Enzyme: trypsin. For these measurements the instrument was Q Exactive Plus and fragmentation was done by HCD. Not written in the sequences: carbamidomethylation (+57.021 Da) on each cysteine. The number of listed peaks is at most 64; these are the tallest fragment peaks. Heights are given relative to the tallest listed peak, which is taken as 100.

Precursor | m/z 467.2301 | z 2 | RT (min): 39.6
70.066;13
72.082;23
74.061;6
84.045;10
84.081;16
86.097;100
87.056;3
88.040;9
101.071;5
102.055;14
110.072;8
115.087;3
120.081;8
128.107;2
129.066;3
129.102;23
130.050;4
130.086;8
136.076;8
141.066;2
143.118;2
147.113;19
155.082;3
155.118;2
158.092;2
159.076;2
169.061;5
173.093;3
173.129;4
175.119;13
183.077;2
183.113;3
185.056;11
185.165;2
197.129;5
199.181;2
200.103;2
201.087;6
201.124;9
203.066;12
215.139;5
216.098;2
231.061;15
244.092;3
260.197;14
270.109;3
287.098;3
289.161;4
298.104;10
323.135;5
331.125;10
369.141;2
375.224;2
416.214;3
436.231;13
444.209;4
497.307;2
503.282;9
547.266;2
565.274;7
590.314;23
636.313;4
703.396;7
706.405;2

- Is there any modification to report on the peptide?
  No modification to report.

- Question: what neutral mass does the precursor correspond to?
  Subtract 1.00728 from the m/z and multiply the result by 2: 932.446 Da.

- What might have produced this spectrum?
  DDLSGADIK
Probability: 99%

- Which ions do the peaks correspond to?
  immonium K-NH3 (84.081), immonium L/I (86.097), a1 (88.040), int. GA-CO (101.071), int. GA (129.066), y1-H2O (129.102), y1-NH3 (130.086), y1 (147.113), int. LS-CO (173.129), int. LS-H2O (183.113), int. LS (201.124), a2 (203.066), int. SGA (216.098), b2 (231.061), int. GAD (244.092), y2 (260.197), int. SGAD (331.125), y3 (375.224), y5 (503.282), y6 (590.314), y7 (703.396)